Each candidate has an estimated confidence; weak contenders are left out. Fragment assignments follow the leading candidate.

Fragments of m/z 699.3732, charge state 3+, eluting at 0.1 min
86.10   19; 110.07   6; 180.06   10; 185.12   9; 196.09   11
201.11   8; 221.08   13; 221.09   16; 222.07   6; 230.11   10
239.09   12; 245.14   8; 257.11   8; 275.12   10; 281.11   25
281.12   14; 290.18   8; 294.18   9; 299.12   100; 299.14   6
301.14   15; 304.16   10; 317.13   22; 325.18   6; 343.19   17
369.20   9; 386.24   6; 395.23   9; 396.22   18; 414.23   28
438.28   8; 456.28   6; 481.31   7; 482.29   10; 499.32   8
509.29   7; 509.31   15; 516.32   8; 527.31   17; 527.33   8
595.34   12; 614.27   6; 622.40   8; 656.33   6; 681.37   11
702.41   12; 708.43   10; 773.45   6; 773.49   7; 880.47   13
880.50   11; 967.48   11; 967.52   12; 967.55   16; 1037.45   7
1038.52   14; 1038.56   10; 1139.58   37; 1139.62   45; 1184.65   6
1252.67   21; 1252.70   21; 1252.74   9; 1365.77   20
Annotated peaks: y2 at 294.18, y5 at 595.34, y6 at 708.43, y8 at 967.52, y9 at 1038.56, imm. L/I at 86.10
Proposed peptides:
  LRNQSPKAYAD[Carbamidomethyl]SISTIFK, probability 30%
  [Carbamidomethyl]-LRNQSPKAYADSISTIFK, probability 5%
Positional isomers that this scan does not fully resolve.
Precursor neutral mass: 2095.098 Da

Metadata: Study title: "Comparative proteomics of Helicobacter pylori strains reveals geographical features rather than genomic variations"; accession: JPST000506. Sample conditions: organism: Helicobacter pylori. Digested with trypsin.